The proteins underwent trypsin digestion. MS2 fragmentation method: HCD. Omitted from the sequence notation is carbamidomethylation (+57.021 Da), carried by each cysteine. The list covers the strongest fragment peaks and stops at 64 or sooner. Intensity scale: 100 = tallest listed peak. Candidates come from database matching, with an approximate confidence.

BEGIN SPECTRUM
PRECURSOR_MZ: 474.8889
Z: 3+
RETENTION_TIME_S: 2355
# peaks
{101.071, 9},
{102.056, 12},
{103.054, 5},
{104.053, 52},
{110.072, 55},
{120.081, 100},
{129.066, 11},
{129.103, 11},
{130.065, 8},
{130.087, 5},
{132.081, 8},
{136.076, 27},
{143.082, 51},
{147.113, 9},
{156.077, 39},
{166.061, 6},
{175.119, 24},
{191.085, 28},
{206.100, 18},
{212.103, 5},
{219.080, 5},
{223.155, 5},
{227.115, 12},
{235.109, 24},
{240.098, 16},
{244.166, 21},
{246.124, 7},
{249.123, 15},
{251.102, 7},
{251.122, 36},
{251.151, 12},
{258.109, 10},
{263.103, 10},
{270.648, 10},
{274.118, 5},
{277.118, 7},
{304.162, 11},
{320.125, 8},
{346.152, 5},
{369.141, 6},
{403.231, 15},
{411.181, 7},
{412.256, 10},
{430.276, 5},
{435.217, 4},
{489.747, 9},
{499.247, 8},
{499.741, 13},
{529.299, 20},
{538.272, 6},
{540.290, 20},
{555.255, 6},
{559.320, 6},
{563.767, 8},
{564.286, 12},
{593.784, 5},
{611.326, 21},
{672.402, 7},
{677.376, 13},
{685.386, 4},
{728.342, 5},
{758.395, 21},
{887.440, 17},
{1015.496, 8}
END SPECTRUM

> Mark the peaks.
101.07 (Imm-Q), 102.06 (Imm-E), 104.05 (Imm-M), 110.07 (Imm-H), 120.08 (Imm-F), 175.12 (y1), 240.10 (EQ-H2O internal), 249.12 (FE-CO internal), 251.12 (a2), 258.11 (EQ internal), 270.65 (y4^2+), 277.12 (FE internal), 304.16 (y2), 403.23 (y3), 435.22 (y7-H2O^2+), 499.25 (y8-H2O^2+), 499.74 (y8-NH3^2+), 540.29 (y4), 563.77 (y9-H2O^2+), 611.33 (y5), 758.40 (y6), 887.44 (y7), 1015.50 (y8)

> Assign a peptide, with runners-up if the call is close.
MFEQEFAHVER (0.99)

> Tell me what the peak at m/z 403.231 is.
Identity of m/z 403.231: y3 - the last 3 residues (VER), charge 1+.